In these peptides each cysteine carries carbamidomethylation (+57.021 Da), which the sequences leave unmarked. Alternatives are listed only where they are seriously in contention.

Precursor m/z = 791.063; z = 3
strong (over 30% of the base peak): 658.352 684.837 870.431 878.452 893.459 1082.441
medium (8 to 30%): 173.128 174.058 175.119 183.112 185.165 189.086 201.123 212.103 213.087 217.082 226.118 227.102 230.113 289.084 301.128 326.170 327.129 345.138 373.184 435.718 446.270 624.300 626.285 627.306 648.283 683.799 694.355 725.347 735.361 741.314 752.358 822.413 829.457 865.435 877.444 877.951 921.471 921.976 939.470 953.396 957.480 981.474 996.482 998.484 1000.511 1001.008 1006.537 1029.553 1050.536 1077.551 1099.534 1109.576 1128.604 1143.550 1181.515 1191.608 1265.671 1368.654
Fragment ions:
- y1, 175.119
- y4, 446.270
- y6, 658.352
- y8, 870.431
- y8^2+, 435.718
- y9, 998.484
- y10, 1099.534
- b2, 201.123
- b10, 939.470
- b12, 1109.576
- y9-17, 981.474
- b2-18, 183.112
- b10-18, 921.471
- a2, 173.128
- PEV internal, 326.170
Ranking:
  LSLPEVGGDAVAYTQPDPDSIAR | good
Mods: none | Monoisotopic mass: 2370.1703 Da | Bonds covered: 9 of 22 | Organism: Frankia alni | Observed mass: 2370.167 Da | Order not fixed by the main ion series: L1-S2, L3-A10, V11-A12, P16-D17, P18-D19, S20-A22
Probable co-eluting peptide: YHPEVDPDEVNALAQLM(ox)TWK, 3+, precursor 791.38. Ions: b2 301.128, y5 694.355, b6 741.314, y6 822.413, b8 953.396, y8 1006.537, b9 1082.441, y10 1191.608

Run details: Species sampled: Frankia alni. Recorded for this sample: strain: ACN14a. Protease: trypsin. Instrument used: Q Exactive HF.